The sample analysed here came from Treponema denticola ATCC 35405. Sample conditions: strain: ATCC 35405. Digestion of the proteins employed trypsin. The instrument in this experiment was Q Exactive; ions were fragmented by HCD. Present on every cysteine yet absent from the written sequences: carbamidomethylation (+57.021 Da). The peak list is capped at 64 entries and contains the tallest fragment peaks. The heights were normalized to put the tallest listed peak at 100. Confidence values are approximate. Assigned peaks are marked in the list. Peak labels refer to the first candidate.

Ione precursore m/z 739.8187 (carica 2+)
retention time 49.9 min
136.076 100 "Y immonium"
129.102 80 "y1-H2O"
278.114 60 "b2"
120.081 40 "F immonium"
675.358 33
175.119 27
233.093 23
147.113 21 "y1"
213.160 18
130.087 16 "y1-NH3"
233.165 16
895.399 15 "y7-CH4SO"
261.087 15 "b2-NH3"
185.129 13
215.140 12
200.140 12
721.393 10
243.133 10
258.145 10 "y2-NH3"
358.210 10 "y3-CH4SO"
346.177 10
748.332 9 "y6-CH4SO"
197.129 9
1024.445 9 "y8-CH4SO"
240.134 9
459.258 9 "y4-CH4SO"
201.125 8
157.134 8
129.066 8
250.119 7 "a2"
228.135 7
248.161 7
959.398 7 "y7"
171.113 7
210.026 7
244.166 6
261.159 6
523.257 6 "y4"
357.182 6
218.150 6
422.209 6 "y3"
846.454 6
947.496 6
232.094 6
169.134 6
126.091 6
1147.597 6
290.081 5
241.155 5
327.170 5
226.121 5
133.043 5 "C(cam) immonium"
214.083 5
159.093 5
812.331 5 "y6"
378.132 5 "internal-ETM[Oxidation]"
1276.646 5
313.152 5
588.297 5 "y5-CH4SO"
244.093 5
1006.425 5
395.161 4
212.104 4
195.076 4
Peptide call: YNIEFCETM[Oxidation]QK 99%
Modified residues: oxidation on M9
Formula: C63H95N15O22S2
Calculated monoisotopic mass: 1477.6218 Da
Explained intensity: 54%
Protein's organism: Treponema denticola
Neutral mass: 1477.623 Da
Order not fixed by the main ion series: Y1-N2, I3-E4, C6-E7, M9-Q10